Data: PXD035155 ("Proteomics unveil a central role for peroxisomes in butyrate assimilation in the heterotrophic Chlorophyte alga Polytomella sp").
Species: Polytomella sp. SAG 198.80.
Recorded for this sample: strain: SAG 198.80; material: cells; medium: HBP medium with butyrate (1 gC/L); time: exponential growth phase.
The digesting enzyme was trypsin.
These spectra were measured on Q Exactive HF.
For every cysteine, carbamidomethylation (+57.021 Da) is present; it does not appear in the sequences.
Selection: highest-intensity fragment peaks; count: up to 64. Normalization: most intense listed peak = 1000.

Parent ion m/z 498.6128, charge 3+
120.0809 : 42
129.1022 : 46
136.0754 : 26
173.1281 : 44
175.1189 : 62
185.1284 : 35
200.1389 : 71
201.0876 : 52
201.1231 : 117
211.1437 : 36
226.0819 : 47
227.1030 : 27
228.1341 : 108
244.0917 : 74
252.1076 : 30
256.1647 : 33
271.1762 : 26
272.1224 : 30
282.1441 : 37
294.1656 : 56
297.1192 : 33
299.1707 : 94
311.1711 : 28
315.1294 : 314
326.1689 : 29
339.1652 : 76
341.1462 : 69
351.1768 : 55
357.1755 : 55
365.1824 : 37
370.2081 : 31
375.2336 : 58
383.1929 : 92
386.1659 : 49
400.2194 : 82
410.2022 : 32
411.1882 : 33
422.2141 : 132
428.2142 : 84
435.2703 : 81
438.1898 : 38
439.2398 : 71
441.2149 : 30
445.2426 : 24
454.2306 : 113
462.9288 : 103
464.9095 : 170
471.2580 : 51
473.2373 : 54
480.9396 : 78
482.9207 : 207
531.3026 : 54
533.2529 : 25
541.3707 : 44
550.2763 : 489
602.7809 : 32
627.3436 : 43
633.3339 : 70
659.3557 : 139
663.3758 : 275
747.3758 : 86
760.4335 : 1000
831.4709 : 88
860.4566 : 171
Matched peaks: [(120.0809, "immonium F"), (175.1189, "y1"), (252.1076, "b2"), (271.1762, "y2-NH3"), (299.1707, "internal VAQ"), (326.1689, "internal PLD"), (351.1768, "b3"), (422.2141, "b4"), (435.2703, "y3"), (473.2373, "internal PLDF"), (550.2763, "b5"), (663.3758, "y5"), (760.4335, "y6"), (831.4709, "y7")]
Likeliest peptide: HNVAQLAPLDFIR
Chance of being right: 0.99
Competing matches: none found
PTMs: none
Molecular formula: C68H108N20O18
Calculated mass: 1492.8150 Da
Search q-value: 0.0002
From protein: Replication protein A subunit (PPAR00522_LOCUS2555, A0A7S0ULP3)
Protein positions: 663-675
Neutral mass: 1492.817 Da